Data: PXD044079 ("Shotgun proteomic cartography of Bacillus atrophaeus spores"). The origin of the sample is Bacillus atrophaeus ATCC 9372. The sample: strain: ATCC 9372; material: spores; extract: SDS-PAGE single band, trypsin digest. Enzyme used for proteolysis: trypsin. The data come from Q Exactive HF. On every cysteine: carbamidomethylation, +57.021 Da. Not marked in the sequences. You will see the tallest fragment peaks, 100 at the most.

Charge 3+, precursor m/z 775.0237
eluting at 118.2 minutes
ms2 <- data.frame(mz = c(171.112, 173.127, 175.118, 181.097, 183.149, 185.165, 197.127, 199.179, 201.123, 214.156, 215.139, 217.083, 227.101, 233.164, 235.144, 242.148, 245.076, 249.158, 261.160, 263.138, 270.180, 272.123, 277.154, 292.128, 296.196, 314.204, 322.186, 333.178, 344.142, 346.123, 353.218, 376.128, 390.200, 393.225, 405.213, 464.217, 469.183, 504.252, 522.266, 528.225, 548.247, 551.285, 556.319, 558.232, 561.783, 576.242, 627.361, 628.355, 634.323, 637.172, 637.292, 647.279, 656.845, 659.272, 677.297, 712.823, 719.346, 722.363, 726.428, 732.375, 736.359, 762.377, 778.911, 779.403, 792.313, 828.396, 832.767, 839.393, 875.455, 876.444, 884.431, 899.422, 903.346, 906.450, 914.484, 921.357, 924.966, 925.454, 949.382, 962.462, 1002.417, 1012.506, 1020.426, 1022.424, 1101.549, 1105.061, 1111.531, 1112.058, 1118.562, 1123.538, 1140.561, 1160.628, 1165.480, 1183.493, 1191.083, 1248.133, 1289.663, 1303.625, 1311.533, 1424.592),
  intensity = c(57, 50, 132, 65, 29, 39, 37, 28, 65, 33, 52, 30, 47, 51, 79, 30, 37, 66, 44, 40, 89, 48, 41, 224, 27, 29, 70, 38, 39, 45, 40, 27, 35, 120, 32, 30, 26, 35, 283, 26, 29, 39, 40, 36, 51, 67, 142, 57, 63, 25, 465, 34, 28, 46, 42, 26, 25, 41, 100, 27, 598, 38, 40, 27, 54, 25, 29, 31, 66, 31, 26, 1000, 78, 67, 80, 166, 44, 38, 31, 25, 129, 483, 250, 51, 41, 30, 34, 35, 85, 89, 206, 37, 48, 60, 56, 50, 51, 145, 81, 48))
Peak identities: 175.12 y1; 322.19 y2; 393.23 y3; 522.27 y4; 637.29 y5; 736.36 y6; 899.42 y7; 1012.51 y8; 1140.56 y9; 1303.63 y10; 376.13 b4; 576.24 b6; 792.31 b8; 921.36 b9; 1020.43 b10; 1183.49 b11; 504.25 y4-H2O; 1123.54 y9-NH3; 561.78 y9-H2O^2; 558.23 b6-H2O; 903.35 b9-H2O; 1002.42 b10-H2O; 1165.48 b11-H2O; 548.25 a6; 173.13 internal SL-CO; 197.13 internal LT-H2O; 201.12 internal SL; 214.16 internal QL-CO; 215.14 internal LT; 217.08 internal TD; 235.14 internal VY-CO; 242.15 internal QL; 245.08 internal DE; 249.16 internal LY-CO; 263.14 internal VY; 277.15 internal LY; 292.13 internal YQ; 344.14 internal DEV; 346.12 internal TDE; 405.21 internal YQL
ID: ASGCSLTDEVYQLYVDEAFR
Conf.: 0.99
Formula: C101H151N25O36S; Mass error: +0.8 ppm; Share of listed intensity explained: 67%; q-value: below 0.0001; Protein: Ribonuclease (BATR1942_07150, A0ABM5LWV3); Position in protein: 286-305; Organism: Bacillus atrophaeus; Precursor neutral mass: 2322.049 Da